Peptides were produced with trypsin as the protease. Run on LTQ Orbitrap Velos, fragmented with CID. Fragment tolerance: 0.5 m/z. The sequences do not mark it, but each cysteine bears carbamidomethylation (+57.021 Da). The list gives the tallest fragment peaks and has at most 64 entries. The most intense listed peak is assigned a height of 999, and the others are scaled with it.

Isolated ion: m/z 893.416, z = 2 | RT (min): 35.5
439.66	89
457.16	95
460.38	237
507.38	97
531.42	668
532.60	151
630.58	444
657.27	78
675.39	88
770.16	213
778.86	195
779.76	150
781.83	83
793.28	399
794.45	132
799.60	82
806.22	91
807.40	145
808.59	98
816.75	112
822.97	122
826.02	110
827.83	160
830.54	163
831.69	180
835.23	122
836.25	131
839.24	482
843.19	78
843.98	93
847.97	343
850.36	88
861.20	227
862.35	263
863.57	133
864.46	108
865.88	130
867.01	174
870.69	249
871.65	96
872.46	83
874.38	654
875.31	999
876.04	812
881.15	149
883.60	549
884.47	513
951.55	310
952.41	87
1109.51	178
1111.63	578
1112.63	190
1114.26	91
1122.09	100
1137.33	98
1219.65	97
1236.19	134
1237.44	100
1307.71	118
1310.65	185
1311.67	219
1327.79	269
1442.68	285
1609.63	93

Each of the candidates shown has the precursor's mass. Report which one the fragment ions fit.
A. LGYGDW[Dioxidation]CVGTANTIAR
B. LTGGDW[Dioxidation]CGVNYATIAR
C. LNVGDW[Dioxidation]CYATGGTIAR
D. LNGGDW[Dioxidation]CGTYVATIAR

D, peptide LNGGDW[Dioxidation]CGTYVATIAR.

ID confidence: fairly confident, 90%
Assigned peaks:
457.16,b5
460.38,y4
531.42,y5
532.60,y5 isotope
630.58,y6
657.27,b6-H2O
675.39,b6
807.40,a7
835.23,b7
874.38,b8-H2O
951.55,y9
952.41,y9 isotope
1111.63,y10
1112.63,y10 isotope
1311.67,y11-H2O